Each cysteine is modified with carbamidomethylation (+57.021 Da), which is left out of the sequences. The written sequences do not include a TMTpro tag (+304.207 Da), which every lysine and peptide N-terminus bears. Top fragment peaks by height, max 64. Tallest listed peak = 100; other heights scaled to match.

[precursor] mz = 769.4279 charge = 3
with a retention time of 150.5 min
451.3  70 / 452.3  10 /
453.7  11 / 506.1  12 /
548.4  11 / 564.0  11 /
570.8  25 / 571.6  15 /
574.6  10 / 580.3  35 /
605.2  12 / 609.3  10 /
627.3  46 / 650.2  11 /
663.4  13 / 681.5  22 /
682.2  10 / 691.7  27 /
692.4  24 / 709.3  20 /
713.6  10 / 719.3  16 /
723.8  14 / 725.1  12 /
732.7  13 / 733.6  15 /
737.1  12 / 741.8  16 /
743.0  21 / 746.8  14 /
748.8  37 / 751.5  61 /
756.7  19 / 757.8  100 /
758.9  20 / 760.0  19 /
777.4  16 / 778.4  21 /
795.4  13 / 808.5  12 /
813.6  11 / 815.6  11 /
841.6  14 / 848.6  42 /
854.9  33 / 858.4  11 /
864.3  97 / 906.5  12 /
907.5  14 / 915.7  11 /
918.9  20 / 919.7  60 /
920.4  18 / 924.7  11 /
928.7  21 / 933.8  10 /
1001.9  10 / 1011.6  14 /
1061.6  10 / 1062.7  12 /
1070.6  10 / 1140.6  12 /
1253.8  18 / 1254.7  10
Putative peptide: FLGLLYELEENTEK
Est. probability: 0.99
Modifications: only the fixed ones; Formula: C94[13C]14H170N18[15N]4O32; Theoretical neutral mass: 2305.2703 Da; Precursor error: -3.6 ppm; Share of listed intensity explained: 40%; Cleavages seen: 9 of 13; Observed mass: 2305.262 Da; Order not shown by the fragments: F1-L5
Fragment ions:
451.3  70 y1 / 452.3  10 ? /
453.7  11 ? / 506.1  12 ? /
548.4  11 ? / 564.0  11 ? /
570.8  25 b7 2+ / 571.6  15 ? /
574.6  10 ? / 580.3  35 y2 /
605.2  12 ? / 609.3  10 ? /
627.3  46 b8 2+ / 650.2  11 ? /
663.4  13 y3-H2O / 681.5  22 y3 /
682.2  10 ? / 691.7  27 ? /
692.4  24 b9 2+ / 709.3  20 ? /
713.6  10 ? / 719.3  16 ? /
723.8  14 ? / 725.1  12 ? /
732.7  13 ? / 733.6  15 ? /
737.1  12 ? / 741.8  16 ? /
743.0  21 ? / 746.8  14 ? /
748.8  37 ? / 751.5  61 ? /
756.7  19 b10 2+ / 757.8  100 ? /
758.9  20 ? / 760.0  19 ? /
777.4  16 ? / 778.4  21 ? /
795.4  13 y4 / 808.5  12 ? /
813.6  11 b11 2+ / 815.6  11 ? /
841.6  14 ? / 848.6  42 b5 /
854.9  33 b12-H2O 2+ / 858.4  11 ? /
864.3  97 b12 2+ / 906.5  12 y5-H2O /
907.5  14 y5-NH3 / 915.7  11 ? /
918.9  20 ? / 919.7  60 ? /
920.4  18 ? / 924.7  11 y5 /
928.7  21 ? / 933.8  10 ? /
1001.9  10 ? / 1011.6  14 b6 /
1061.6  10 ? / 1062.7  12 ? /
1070.6  10 ? / 1140.6  12 b7 /
1253.8  18 b8 / 1254.7  10 b8 M+1

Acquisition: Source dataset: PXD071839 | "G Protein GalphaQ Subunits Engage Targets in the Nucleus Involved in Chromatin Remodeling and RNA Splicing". This one is from Homo sapiens. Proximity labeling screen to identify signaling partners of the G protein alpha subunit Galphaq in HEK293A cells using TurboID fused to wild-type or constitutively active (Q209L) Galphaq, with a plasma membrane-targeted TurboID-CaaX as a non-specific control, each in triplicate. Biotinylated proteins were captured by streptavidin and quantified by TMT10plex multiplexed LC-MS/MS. Sample details: strain: HEK293A; material: cells; extract: streptavidin pulldown of biotinylated proteins; multiplexed conditions: Galphaq(Q209L)-TurboID, Galphaq(wild type)-TurboID, TurboID-CaaX control. The proteins were cleaved with trypsin. MS2 spectra: CID, acquired on Orbitrap Fusion. Fragment m/z values are accurate only to about 0.5.